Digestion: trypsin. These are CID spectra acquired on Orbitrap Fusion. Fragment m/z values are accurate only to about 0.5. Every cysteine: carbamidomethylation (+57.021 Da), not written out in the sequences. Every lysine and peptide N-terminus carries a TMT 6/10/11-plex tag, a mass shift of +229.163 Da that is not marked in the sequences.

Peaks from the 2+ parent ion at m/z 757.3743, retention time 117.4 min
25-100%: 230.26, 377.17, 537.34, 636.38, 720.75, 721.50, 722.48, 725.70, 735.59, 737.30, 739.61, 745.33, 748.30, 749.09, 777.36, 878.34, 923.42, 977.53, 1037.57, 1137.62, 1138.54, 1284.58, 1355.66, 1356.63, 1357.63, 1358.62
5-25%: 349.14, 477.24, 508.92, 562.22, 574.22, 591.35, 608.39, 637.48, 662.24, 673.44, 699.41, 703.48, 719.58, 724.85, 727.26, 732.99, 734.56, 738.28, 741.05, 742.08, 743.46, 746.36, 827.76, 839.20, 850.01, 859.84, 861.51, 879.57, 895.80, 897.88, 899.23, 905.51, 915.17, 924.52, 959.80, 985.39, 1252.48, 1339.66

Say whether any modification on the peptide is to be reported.
No, nothing to report.

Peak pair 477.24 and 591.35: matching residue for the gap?
That is a gap of 114.11, so it matches asparagine (N) (residue mass 114.04).

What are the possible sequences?
FCVTWNTNSR
How sure: confident

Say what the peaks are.
b4 = 737.30, prec-H2O++ = 748.30, y9 = 1137.62, y7 = 878.34, b2 = 537.34, y6 = 777.36, b3 = 636.38, y8 = 977.53, b6 = 1037.57, b1 = 377.17, b5 = 923.42, b4 isotope = 738.28, a1 = 349.14, y5 = 591.35, b8 = 1252.48, b5-H2O = 905.51, b9 = 1339.66, y4 = 477.24, a3 = 608.39, y5-NH3 = 574.22, b5 isotope = 924.52, b3 isotope = 637.48

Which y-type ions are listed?
y4, y5, y6, y7, y8 and y9.

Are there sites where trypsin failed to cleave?
There are none.

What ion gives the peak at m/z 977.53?
The signal at m/z 977.53 is annotated y8: the last 8 residues (VTWNTNSR), charge 1+.

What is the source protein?
Transducin beta-like protein 3 (TBL3, Q12788), residues 717 to 726.